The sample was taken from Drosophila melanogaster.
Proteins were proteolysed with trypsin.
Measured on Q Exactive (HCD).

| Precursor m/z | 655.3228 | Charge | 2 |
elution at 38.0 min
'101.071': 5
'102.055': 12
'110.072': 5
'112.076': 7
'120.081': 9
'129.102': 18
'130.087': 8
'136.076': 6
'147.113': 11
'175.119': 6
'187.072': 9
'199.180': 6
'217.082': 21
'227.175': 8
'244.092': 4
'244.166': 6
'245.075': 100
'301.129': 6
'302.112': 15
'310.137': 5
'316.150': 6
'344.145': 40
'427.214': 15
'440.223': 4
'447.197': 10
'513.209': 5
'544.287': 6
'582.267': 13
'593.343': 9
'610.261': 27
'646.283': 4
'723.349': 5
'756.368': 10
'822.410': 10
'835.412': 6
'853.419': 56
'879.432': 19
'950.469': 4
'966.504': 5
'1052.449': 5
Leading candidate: DEVLPPDHYPK
Certainty: 0.99
Formula: C60H88N14O19
Error: -3.0 ppm
Share of listed intensity explained: 75%
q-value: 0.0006
Peaks accounted for:
y(1) 147.113
y(2) 244.166
y(4) 544.287
y(6) 756.368
y(7) 853.419
y(7)++ 427.214
y(8) 966.504
b(2) 245.075
b(3) 344.145
b(10)++ 582.267
y(1)-H2O 129.102
y(1)-NH3 130.087
y(7)-H2O 835.412
a(2) 217.082
a(3) 316.150
internal-HY 301.129
internal-PPD 310.137
internal-PPDH 447.197
internal-PDHY 513.209
internal-PPDHY 610.261
imm E 102.055
imm H 110.072
imm Y 136.076